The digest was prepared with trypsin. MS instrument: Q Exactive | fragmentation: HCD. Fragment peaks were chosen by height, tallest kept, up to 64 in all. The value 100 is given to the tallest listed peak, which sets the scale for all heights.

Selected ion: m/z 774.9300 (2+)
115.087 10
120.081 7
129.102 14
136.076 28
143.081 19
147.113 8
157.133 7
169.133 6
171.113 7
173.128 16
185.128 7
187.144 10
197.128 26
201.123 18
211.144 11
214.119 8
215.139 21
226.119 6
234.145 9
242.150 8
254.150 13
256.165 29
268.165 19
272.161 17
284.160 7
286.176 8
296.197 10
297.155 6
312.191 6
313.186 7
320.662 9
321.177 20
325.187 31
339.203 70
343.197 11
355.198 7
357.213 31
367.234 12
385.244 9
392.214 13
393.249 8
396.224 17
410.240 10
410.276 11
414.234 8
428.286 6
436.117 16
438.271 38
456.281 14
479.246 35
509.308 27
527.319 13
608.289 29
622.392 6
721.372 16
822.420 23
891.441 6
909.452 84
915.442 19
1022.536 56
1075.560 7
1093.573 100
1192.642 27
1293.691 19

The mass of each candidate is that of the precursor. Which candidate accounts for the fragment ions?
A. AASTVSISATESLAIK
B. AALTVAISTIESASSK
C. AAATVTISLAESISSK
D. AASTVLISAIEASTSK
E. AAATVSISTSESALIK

Answer: B
Count of matched b and y ions: 2 for A, 18 for B, 7 for C, 3 for D and 4 for E.

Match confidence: 99%
Peak assignments: 147.113 = y1, 234.145 = y2, 321.177 = y3, 392.214 = y4, 479.246 = y5, 608.289 = y6, 721.372 = y7, 822.420 = y8, 909.452 = y9, 1022.536 = y10, 1093.573 = y11, 1192.642 = y12, 1293.691 = y13, 143.081 = b2, 256.165 = b3, 357.213 = b4, 456.281 = b5, 527.319 = b6, 129.102 = y1-H2O, 891.441 = y9-H2O, 1075.560 = y11-H2O, 339.203 = b4-H2O, 438.271 = b5-H2O, 509.308 = b6-H2O, 622.392 = b7-H2O, 115.087 = a2, 428.286 = a5, 157.133 = internal AL-CO, 171.113 = internal VA, 173.128 = internal TV-CO, 185.128 = internal AL, 187.144 = internal LT-CO, 197.128 = internal LT-H2O, 201.123 = internal TV, 215.139 = internal LT, 254.150 = internal TVA-H2O, 268.165 = internal ALT-H2O, 272.161 = internal TVA, 286.176 = internal ALT, 385.244 = internal ALTV